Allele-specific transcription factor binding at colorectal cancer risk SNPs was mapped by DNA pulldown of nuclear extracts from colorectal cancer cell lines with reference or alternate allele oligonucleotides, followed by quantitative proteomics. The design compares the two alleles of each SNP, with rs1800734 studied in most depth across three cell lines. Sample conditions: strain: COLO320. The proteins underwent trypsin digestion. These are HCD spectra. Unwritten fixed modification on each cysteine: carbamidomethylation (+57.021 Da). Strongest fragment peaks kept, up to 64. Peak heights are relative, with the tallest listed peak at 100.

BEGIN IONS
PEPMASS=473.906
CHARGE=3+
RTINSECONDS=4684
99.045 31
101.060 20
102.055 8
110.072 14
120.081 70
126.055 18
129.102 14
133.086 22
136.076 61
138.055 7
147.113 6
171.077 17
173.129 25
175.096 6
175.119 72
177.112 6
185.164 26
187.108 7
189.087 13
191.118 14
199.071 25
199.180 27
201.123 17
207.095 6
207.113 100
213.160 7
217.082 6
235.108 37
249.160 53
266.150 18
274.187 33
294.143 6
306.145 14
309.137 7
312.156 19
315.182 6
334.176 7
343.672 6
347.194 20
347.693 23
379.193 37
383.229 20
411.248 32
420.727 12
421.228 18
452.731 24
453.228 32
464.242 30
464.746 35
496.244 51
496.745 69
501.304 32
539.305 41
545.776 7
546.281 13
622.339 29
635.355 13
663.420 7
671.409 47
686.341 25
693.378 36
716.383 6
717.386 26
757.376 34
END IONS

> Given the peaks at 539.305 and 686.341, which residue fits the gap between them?
That is a gap of 147.036, so it matches methionine (M) with oxidation (residue mass 147.035).

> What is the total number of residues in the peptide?
Residue count: 12.

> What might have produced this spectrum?
ESLVSFAM(ox)QHVR
How sure: almost certain, 99%

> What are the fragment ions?
175.119: y1 | 274.187: y2 | 411.248: y3 | 539.305: y4 | 686.341: y5 | 343.672: y5(2+) | 757.376: y6 | 379.193: y6(2+) | 452.731: y7(2+) | 496.244: y8(2+) | 545.776: y9(2+) | 217.082: b2 | 622.339: y5-64 | 693.378: y6-64 | 347.194: y6-64(2+) | 420.727: y7-64(2+) | 464.242: y8-64(2+) | 199.071: b2-18 | 312.156: b3-18 | 102.055: a1 | 189.087: a2 | 306.145: internal SFA | 334.176: internal VSF | 110.072: H immonium | 120.081: F immonium

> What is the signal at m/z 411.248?
m/z 411.248 corresponds to y3, i.e. the last 3 residues (HVR), charge 1+.

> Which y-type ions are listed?
y1, y2, y3, y4, y5, y6, y7, y8 and y9.

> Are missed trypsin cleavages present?
There are none.

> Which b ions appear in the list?
b2.